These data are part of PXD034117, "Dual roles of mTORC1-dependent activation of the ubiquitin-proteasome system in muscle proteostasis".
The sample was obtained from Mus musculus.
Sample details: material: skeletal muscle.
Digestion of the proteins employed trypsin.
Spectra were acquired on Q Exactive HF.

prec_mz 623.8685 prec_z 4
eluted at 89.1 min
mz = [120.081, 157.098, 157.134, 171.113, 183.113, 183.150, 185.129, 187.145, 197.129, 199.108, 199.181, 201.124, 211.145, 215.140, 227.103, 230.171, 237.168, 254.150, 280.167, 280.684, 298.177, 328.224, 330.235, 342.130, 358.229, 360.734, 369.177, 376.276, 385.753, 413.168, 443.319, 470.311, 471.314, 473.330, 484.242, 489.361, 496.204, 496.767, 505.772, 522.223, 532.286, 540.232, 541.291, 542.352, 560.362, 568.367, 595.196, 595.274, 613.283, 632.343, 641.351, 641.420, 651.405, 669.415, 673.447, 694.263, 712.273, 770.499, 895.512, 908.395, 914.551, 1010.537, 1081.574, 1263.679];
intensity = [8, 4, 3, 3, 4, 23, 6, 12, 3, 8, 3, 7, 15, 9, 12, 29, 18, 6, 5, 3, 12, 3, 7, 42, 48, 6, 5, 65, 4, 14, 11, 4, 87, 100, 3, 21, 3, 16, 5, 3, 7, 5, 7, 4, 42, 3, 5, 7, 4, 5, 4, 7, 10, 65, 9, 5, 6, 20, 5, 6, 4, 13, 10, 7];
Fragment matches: y1 376.276 | y2 473.330 | y2++ 237.168 | y3 560.362 | y3++ 280.684 | y4 673.447 | y5 770.499 | y5++ 385.753 | y7 914.551 | b1 358.229 | b2 471.314 | b3 568.367 | b4 669.415 | b6 895.512 | b7 1010.537 | b8 1081.574 | y3-H2O 542.352 | y4-H2O++ 328.224 | b4-H2O 651.405 | b10-H2O 1263.679 | a1 330.235 | a2 443.319 | a4 641.420 | internal LA-CO 157.134 | internal AV 171.113 | internal VT-H2O 183.113 | internal IP-CO 183.150 | internal LA 185.129 | internal TI-CO 187.145 | internal TI-H2O 197.129 | internal PT 199.108 | internal VT 201.124 | internal IP 211.145 | internal TI 215.140 | internal PE 227.103 | internal SPL-H2O 280.167 | internal SPL 298.177 | internal PED 342.130 | internal PEDA 413.168 | internal PTPED 540.232 | internal PEDAVT 613.283 | intact tag 230.171
Peptide call: (tmt)-QIPTPEDAVTILAGSPLSPK(tmt)
Estimated confidence: firm, 99%
Mods: a TMT 6/10/11-plex tag on the N-terminus and a TMT 6/10/11-plex tag on K20
Molecular formula: C107[13C]8H192N24[15N]2O34
Monoisotopic mass: 2491.4303 Da
Bonds covered: 13 of 19
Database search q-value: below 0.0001
Species: Mus musculus
Precursor neutral mass: 2491.445 Da
Stretches of unproven order: P5-E6, V9-A13, G14-S15